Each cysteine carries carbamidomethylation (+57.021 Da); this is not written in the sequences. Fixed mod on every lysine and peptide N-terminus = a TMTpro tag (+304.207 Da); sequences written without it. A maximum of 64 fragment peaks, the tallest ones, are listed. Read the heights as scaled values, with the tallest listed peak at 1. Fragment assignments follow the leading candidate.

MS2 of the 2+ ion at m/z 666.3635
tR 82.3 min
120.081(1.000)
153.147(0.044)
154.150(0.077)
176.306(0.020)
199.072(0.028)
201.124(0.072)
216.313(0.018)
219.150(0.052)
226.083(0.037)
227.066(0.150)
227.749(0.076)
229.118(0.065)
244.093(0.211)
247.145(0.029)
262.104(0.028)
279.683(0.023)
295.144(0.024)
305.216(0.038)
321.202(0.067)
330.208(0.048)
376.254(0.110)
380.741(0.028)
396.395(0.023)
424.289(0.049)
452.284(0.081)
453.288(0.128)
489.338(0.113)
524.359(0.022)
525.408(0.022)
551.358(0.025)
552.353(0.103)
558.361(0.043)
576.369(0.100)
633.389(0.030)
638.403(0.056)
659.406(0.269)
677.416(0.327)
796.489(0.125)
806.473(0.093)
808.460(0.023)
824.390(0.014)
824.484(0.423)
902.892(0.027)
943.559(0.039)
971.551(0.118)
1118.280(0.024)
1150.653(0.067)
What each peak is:
262.104: y2 +EN
376.254: b1 +A
489.338: b2 +L
576.369: b3 +S
677.416: b4 +T
824.484: b5 +F
971.551: b6 +F
244.093: y2-H2O
558.361: b3-H2O
659.406: b4-H2O
806.473: b5-H2O
796.489: a5
943.559: a6
201.124: internal-LS
219.150: internal-FV-CO
229.118: internal-VE
247.145: internal-FV
295.144: internal-FF
120.081: immonium F
305.216: intact tag
Top hit: ALSTFFVEN [confident, 99%]
Modifications: only the fixed ones
Calculated monoisotopic mass: 1330.7094 Da
Precursor mass error: +2.3 ppm
Bonds covered: 7 of 8
Source protein: Conserved oligomeric Golgi complex subunit 6 (COG6, Q9Y2V7)
Residues: 59-67
Termini: one end was not made by the enzyme

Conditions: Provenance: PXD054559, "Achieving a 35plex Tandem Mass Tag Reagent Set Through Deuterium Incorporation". This one is from Homo sapiens. Sample details: material: cells. The peptides result from digestion with trypsin. The fragmentation method was HCD.